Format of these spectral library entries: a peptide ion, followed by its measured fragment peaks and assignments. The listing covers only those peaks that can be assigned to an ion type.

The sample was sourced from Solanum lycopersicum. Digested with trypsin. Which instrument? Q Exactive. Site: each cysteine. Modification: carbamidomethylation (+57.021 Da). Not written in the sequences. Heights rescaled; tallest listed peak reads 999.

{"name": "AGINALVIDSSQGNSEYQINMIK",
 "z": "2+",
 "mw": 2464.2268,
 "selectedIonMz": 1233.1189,
 "peaks": [[228.134, 175, "internal IN"], [260.196, 209, "y2"], [356.194, 331, "b4"], [398.242, 212, "internal NALV"], [399.236, 206, "a5"], [410.203, 226, "b5-NH3"], [427.231, 944, "b5"], [505.282, 790, "y4"], [512.320, 263, "a6"], [540.316, 799, "b6"], [618.364, 289, "y5"], [622.357, 284, "b7-NH3"], [639.385, 722, "b7"], [909.489, 343, "y7"], [1296.629, 334, "y11"], [1598.758, 311, "y14"], [1713.779, 999, "y15"], [1826.856, 950, "y16"], [1925.945, 241, "y17"]]}
Assignment confidence: 0.99

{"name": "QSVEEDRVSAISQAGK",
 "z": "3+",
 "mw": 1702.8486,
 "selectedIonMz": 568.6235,
 "peaks": [[129.103, 780, "y1-H2O"], [130.086, 264, "y1-NH3"], [147.113, 441, "y1"], [198.088, 376, "b2-H2O"], [204.135, 634, "y2"], [216.098, 250, "b2"], [275.172, 499, "y3"], [297.156, 95, "b3-H2O"], [490.261, 500, "y5"], [508.800, 84, "y10++"], [542.256, 110, "b10-H2O++"], [562.620, 791, "prec-H2O+++"], [562.953, 999, "prec-NH3+++"], [566.309, 403, "y11++"], [598.800, 93, "b11-H2O++"], [603.344, 142, "y6"], [630.833, 542, "y12++"], [642.317, 88, "b12-H2O++"], [686.345, 409, "y13-H2O++"], [695.354, 727, "y13++"], [744.886, 486, "y14++"], [1084.491, 123, "b10-NH3"]]}
Assignment confidence: 0.99

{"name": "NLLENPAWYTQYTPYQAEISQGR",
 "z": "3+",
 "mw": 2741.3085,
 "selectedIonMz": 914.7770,
 "peaks": [[136.076, 343, "imm(Y)"], [159.091, 89, "imm(W)"], [175.119, 45, "y1"], [200.139, 271, "a2"], [212.104, 27, "internal NP"], [216.098, 20, "internal SQ"], [228.134, 245, "b2"], [230.114, 81, "internal TQ"], [232.140, 51, "y2"], [233.129, 135, "internal PY-CO"], [237.124, 24, "internal YT-CO"], [243.134, 54, "internal LE"], [247.109, 25, "internal YT-H2O"], [261.123, 82, "internal PY"], [265.118, 25, "internal YT"], [292.130, 41, "internal QY"], [341.218, 170, "b3"], [355.176, 43, "internal PAW"], [357.177, 49, "internal LEN"], [360.200, 46, "y3"], [375.166, 20, "internal YTQ-H2O"], [389.182, 112, "internal PYQ"], [393.178, 66, "internal YTQ"], [435.723, 25, "y8-H2O++"], [447.230, 214, "y4"], [460.220, 23, "internal PYQA"], [470.259, 54, "b4"], [518.240, 50, "internal PAWY"], [560.316, 143, "y5"], [566.275, 25, "y10-NH3++"], [567.279, 51, "b5-NH3"], [574.789, 77, "y10++"], [584.309, 47, "b5"], [625.314, 25, "y11++"], [689.359, 168, "y6"], [735.368, 85, "b7-NH3"], [747.349, 55, "internal PAWYTQ"], [752.388, 64, "b7"], [760.395, 288, "y7"], [871.425, 58, "y8-NH3"], [888.451, 203, "y8"], [921.452, 52, "b8-NH3"], [938.471, 102, "b8"], [1051.523, 96, "y9"], [1101.539, 67, "b9"], [1131.557, 36, "y10-NH3"], [1148.570, 999, "y10"], [1249.613, 237, "y11"], [1394.654, 20, "y12-H2O"], [1412.697, 123, "y12"], [1540.739, 47, "y13"]]}
Assignment confidence: 0.99

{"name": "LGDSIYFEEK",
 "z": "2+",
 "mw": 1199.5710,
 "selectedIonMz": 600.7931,
 "peaks": [[120.081, 438, "imm(F)"], [129.103, 671, "y1-H2O"], [130.086, 325, "y1-NH3"], [136.076, 697, "imm(Y)"], [143.118, 490, "a2"], [147.113, 491, "y1"], [171.113, 760, "b2"], [258.145, 702, "a3"], [260.087, 128, "internal GDS"], [276.155, 633, "y2"], [286.140, 274, "b3"], [355.162, 367, "b4-H2O"], [387.189, 544, "y3-H2O"], [405.199, 293, "y3"], [440.184, 150, "internal YFE"], [552.266, 819, "y4"], [715.331, 999, "y5"], [828.411, 144, "y6"], [915.448, 573, "y7"], [1030.472, 286, "y8"], [1087.493, 899, "y9"]]}
Assignment confidence: 0.99

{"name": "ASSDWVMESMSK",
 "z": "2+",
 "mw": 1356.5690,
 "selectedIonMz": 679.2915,
 "peaks": [[129.102, 508, "y1-H2O"], [130.086, 103, "y1-NH3"], [131.081, 157, "a2"], [141.066, 82, "b2-H2O"], [147.112, 130, "y1"], [159.077, 371, "b2"], [159.091, 652, "imm(W)"], [189.088, 92, "internal ES-CO"], [217.082, 445, "internal ES"], [234.144, 320, "y2"], [361.135, 125, "b4"], [365.185, 99, "y3"], [389.148, 103, "internal SDW"], [452.218, 518, "y4"], [581.259, 390, "y5"], [712.299, 999, "y6"], [811.375, 851, "y7"], [997.454, 94, "y8"], [1112.492, 109, "y9"], [1199.516, 136, "y10"]]}
Assignment confidence: 0.99